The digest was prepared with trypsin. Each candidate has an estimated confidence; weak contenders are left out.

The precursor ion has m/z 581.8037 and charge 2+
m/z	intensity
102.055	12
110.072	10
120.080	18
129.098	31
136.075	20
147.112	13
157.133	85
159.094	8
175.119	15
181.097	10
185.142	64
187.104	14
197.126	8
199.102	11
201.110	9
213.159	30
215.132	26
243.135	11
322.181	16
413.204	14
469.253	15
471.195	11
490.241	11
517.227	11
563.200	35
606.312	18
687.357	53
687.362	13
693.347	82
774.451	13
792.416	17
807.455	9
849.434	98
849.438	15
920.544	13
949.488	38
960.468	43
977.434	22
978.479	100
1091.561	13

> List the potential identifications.
ALEGVSHFFR (0.99)

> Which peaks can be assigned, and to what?
175.119 -> y1 +R; 469.253 -> y3 +FF; 606.312 -> y4 +H; 693.347 -> y5 +S; 792.416 -> y6 +V; 849.438 -> y7 +G; 978.479 -> y8 +E; 1091.561 -> y9 +L; 960.468 -> y8-H2O; 157.133 -> a2; 243.135 -> int. LE; 102.055 -> E immonium; 110.072 -> H immonium; 120.080 -> F immonium

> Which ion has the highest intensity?
m/z 978.479 represents y8, namely the last 8 residues (EGVSHFFR), charge 1+.

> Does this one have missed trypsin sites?
None were missed.

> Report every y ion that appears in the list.
y1, y3, y4, y5, y6, y7, y8 and y9.

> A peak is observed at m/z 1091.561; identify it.
At m/z 1091.561 the ion is y9, which denotes the last 9 residues (LEGVSHFFR), charge 1+.